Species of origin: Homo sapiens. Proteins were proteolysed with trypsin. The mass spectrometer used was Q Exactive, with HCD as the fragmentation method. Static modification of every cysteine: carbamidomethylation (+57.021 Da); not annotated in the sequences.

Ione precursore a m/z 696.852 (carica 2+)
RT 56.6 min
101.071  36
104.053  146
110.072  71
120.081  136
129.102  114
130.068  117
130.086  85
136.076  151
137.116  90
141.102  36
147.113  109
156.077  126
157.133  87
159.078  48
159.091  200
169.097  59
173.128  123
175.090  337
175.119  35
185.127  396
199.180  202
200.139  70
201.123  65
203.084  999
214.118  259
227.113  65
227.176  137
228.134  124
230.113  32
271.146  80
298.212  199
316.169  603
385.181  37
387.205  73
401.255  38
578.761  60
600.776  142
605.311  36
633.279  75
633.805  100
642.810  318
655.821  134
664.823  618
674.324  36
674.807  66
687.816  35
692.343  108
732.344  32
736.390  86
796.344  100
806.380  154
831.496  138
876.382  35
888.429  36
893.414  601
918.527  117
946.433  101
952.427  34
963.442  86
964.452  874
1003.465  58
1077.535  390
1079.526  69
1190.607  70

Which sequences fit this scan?
MALLASNSCFIR[Label:13C(6)15N(4)]
ID confidence: very high
Lower-ranked matches: none found

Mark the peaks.
104.053  imm M
120.081  imm F
159.078  int AS
175.090  a2
185.127  y1
199.180  int LL-CO
203.084  b2
227.176  int LL
298.212  y2
316.169  b3
605.311  y4
674.324  y5-H2O
692.343  y5
806.380  y6
876.382  y7-NH3
893.414  y7
946.433  y8-H2O
964.452  y8
1077.535  y9
1190.607  y10